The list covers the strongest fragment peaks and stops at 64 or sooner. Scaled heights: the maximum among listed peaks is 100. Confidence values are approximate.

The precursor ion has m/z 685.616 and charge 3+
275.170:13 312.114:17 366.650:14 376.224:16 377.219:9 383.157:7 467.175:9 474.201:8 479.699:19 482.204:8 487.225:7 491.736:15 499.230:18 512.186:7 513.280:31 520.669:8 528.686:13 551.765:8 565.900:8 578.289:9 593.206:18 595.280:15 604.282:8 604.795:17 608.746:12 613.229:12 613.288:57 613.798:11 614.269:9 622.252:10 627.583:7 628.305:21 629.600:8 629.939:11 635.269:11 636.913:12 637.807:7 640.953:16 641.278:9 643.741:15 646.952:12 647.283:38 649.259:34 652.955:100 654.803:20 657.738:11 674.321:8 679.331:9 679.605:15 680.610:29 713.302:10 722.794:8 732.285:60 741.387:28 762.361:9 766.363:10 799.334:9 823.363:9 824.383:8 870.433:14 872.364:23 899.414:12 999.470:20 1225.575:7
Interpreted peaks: 275.170 is y3; 312.114 is b2; 366.650 is b6-98^2; 376.224 is y4; 383.157 is b3; 479.699 is b8-98^2; 491.736 is y9-17^2; 512.186 is b4; 513.280 is y5; 528.686 is b8^2; 593.206 is b9^2; 604.282 is y11-18^2; 608.746 is b10-98^2; 613.288 is y11^2; 628.305 is y6; 649.259 is b5; 652.955 is precursor-98^3; 654.803 is y12-98^2; 657.738 is b10^2; 679.605 is precursor-18^3; 713.302 is internal-PEEEID; 722.794 is b12-98^2; 732.285 is b6-98; 741.387 is y7; 823.363 is y15-98^2; 870.433 is y8; 872.364 is y15^2; 999.470 is y9; 1225.575 is y11
Peptide matches:
1) C[+71.0371]HAEHT[+79.9663]PEEEIDHTGAK | 99%
Modifications: propionamide on C1 and phosphorylation on T6; Elemental formula: C81H124N25O34PS; Calculated mass: 2053.8201 Da; Backbone bonds with an ion: 12 of 16; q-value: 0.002; Organism: Homo sapiens; Precursor neutral mass: 2053.826 Da

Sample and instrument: Biological source: Homo sapiens. Recorded for this sample: material: cerebral cortex; clinical group: Alzheimer disease; extract: sarkosyl-insoluble fraction. Protease for the digest: trypsin. Instrument = timsTOF Pro.